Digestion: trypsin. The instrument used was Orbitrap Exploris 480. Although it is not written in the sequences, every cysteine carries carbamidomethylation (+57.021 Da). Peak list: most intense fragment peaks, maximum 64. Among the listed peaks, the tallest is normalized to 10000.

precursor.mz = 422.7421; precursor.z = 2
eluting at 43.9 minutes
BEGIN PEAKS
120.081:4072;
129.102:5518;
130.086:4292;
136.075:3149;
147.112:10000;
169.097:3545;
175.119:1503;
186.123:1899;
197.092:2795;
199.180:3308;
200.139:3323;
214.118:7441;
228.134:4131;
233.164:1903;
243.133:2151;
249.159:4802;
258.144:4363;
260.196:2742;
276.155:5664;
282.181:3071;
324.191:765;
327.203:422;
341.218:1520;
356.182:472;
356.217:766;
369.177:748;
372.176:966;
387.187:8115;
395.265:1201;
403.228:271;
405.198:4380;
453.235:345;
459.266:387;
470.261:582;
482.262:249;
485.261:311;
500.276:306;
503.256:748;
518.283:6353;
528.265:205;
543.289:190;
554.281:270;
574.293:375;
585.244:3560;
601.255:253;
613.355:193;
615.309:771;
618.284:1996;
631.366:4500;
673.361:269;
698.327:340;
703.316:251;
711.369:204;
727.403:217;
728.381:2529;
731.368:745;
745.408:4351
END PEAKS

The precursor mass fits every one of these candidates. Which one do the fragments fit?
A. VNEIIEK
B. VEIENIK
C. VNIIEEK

VNIIEEK, option C. Per candidate, the matched b and y ions number 5 for A, 3 for B and 8 for C.

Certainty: 0.99
Interpreted peaks: y1+ at 147.112 | y3-H2O+ at 387.187 | b2+ at 214.118 | y4+ at 518.283 | y2+ at 276.155 | y1-H2O+ at 129.102 | y5+ at 631.366 | y3+ at 405.198 | y2-H2O+ at 258.144 | y6+ at 745.408 | y1-NH3+ at 130.086 | internal NI at 228.134 | internal NI-CO at 200.139 | b2-NH3+ at 197.092 | y6-NH3+ at 728.381 | internal IE at 243.133 | a2+ at 186.123 | internal NII at 341.218 | internal IEE at 372.176 | internal IIE at 356.217 | internal NIIE at 470.261 | b3+ at 327.203 | internal IIEE at 485.261 | y4-H2O+ at 500.276 | y6-H2O+ at 727.403 | y5-H2O+ at 613.355